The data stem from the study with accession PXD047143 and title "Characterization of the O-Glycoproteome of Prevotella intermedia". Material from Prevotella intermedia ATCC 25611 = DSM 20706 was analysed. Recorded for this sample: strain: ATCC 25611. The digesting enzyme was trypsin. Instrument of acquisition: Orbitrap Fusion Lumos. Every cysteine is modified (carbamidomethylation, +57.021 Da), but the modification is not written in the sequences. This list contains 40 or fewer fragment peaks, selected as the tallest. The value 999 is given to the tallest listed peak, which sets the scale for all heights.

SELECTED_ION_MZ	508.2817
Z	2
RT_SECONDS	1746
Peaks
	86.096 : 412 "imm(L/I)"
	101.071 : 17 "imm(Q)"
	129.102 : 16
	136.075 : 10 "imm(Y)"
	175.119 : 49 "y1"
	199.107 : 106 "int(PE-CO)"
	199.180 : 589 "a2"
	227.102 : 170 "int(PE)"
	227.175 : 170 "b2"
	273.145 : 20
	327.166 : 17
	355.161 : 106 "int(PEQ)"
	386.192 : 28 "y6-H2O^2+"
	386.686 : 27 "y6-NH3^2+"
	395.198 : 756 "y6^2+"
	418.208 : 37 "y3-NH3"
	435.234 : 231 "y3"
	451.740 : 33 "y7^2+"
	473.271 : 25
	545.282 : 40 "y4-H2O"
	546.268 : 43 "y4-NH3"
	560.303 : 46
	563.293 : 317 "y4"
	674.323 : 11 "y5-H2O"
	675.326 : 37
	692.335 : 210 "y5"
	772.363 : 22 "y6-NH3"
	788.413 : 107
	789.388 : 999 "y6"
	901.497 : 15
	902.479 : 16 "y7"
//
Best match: ILPEQPYR, probability 0.99
Modifications: none
Theoretical neutral mass: 1014.5498 Da
Cleavages seen: 6 of 7
Measured neutral mass: 1014.549 Da
Probable co-eluting peptide: IILDSPTQK (2+, m/z 507.79): y4 (473.27); y5 (560.30); y6 (675.33); y7 (788.41); y8 (901.50)